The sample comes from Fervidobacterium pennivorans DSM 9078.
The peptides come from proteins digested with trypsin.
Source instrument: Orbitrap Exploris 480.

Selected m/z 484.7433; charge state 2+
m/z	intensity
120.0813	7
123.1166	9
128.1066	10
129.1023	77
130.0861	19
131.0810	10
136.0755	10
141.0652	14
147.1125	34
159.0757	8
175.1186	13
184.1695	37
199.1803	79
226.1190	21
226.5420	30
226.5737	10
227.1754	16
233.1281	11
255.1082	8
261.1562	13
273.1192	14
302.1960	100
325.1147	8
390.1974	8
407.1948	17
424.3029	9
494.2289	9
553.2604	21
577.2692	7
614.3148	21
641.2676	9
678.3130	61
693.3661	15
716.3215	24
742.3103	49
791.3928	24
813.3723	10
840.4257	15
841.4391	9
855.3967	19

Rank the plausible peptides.
ILTM(ox)M(ox)AEK
Confidence: 99%

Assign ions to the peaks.
199.1803 = a2, 129.1023 = y1-H2O, 678.3130 = y6-CH4SO, 742.3103 = y6, 147.1125 = y1, 791.3928 = y7-CH4SO, 130.0861 = y1-NH3, 855.3967 = y7, 227.1754 = b2, 494.2289 = y4, 641.2676 = y5, 577.2692 = y5-CH4SO

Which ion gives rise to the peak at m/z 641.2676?
Peak m/z 641.2676 -> y5: the last 5 residues (MMAEK), charge 1+.

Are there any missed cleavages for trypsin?
None present.

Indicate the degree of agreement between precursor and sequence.
The deviation from the calculated m/z of 484.7432 is +0.2 ppm.

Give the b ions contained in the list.
b2.